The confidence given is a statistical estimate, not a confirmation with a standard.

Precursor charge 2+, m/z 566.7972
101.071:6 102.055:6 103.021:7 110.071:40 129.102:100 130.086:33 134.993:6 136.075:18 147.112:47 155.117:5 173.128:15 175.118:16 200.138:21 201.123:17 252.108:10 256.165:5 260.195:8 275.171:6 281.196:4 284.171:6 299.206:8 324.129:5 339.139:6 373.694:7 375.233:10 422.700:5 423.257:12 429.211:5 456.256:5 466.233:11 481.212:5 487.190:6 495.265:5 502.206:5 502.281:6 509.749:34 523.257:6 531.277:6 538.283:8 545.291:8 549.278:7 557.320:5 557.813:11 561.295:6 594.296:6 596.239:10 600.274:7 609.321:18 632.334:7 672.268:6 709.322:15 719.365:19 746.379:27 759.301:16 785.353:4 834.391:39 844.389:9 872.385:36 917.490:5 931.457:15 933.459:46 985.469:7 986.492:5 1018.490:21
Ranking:
1. AKVDSAADSLR - 0.90
Mods: none
Elemental formula: C46H81N15O18
Share of listed intensity explained: 21%
Source protein: Molybdopterin-synthase adenylyltransferase (VC_A0618, Q9KLX3)
Species: Vibrio cholerae
Precursor neutral mass: 1131.580 Da
Interpreted peaks:
y1 +R: 175.118
y3 +SL: 375.233
y5 +AD: 561.295
y6 +A: 632.334
y7 +S: 719.365
y8 +D: 834.391
y9 +V: 933.459
y10²⁺ +K: 531.277
b2 +AK: 200.138
b3 +V: 299.206
b3-H2O: 281.196
Likely interfering peptide: ISGQHADYIK, charge 2, m/z 566.29; its peaks: y1 147.112, b2 201.123, y2 260.195, y3 423.257, b5 523.257, y4 538.283, b6 594.296, y5 609.321, b7 709.322, y6 746.379, b8 872.385, y8 931.457, b9 985.469, y9 1018.490

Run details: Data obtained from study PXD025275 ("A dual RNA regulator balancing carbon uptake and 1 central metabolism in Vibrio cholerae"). Species sampled: Vibrio cholerae O1 biovar El Tor str. N16961. Sample conditions: material: cell lysate immunoprecipitate; genotype: wild type with SPA-tagged vcdP over-expression plasmid; treatment: anti-FLAG pull-down; medium: LB; time: mid-log phase. Proteins were cut into peptides with trypsin. The mass spectrometer used was Q Exactive Plus, with HCD as the fragmentation method.